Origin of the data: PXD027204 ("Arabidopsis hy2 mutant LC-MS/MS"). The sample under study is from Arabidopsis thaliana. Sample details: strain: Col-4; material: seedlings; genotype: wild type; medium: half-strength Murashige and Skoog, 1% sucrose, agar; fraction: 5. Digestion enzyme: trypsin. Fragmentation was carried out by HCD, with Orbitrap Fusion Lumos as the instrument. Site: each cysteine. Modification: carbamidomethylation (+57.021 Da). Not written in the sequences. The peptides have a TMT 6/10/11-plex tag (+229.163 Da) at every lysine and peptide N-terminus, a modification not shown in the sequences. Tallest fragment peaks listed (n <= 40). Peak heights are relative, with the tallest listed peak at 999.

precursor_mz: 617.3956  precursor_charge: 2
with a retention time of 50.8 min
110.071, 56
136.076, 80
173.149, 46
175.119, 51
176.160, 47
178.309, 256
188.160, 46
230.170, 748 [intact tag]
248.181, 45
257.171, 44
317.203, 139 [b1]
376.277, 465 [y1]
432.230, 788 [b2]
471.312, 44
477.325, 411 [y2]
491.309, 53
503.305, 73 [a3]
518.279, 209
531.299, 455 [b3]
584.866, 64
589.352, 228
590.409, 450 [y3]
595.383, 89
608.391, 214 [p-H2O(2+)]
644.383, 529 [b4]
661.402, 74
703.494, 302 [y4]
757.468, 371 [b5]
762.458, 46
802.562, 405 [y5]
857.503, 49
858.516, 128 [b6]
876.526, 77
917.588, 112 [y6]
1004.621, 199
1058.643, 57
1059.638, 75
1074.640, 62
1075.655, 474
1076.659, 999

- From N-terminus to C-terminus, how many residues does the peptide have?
  7 residues in total.

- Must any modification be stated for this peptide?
  No, there is none to report.

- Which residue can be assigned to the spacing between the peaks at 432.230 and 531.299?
  gap=99.069; residue=valine (V); residue mass=99.068

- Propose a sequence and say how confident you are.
  - SDVILTK (confidence 0.99)

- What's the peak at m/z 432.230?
  The ion b2 gives the peak at m/z 432.230; it corresponds to the first 2 residues (SD), charge 1+.

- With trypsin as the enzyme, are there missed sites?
  No site was missed.

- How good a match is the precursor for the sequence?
  Calculated m/z 617.3946 implies an error of +1.7 ppm.

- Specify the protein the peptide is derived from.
  Patellin-1 (PATL1, Q56WK6), residues 255 to 261; the same sequence is also encoded elsewhere (other genes: 3).